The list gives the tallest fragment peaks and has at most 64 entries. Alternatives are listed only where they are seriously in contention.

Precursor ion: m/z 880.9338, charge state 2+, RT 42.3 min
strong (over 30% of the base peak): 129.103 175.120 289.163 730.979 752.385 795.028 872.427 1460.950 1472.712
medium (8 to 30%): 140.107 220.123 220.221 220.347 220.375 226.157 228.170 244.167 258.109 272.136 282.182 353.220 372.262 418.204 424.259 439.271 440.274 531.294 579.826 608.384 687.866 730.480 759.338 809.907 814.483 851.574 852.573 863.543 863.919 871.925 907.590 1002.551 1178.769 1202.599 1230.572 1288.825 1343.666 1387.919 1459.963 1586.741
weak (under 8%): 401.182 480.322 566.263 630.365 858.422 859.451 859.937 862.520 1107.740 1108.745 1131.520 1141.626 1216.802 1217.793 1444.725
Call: AADESERGMK[Propionyl]VIENR
Confidence in the match: 90%
Next best: none in contention
Modifications: propionylation on K10 | Theoretical neutral mass: 1759.8523 Da | Mass error: +0.4 ppm | Share of listed intensity explained: 44% | Cleavages seen: 11 of 14 | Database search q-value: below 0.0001
Peak labels:
y1 175.120
b3 258.109
y2-NH3 272.136
y2 289.163
y3-NH3 401.182
y3 418.204
y4 531.294
b10 2+ 566.263
y9 2+ 579.826
y5 630.365
y11 2+ 687.866
y12 2+ 752.385
b7 759.338
y13 2+ 809.907
y6 814.483
precursor-H2O 2+ 871.925
precursor-NH3 2+ 872.427
y8 1002.551
b10 1131.520
y9-NH3 1141.626
b11 1230.572
b12 1343.666
a13 1444.725
b13 1472.712
b14 1586.741

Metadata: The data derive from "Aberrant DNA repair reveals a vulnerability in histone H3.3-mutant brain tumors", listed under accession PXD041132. The sample originates from Homo sapiens. The sample: strain: U2OS; material: cells (histone gel bands from total extract). Digest: trypsin. MS instrument: Q Exactive HF | fragmentation: HCD.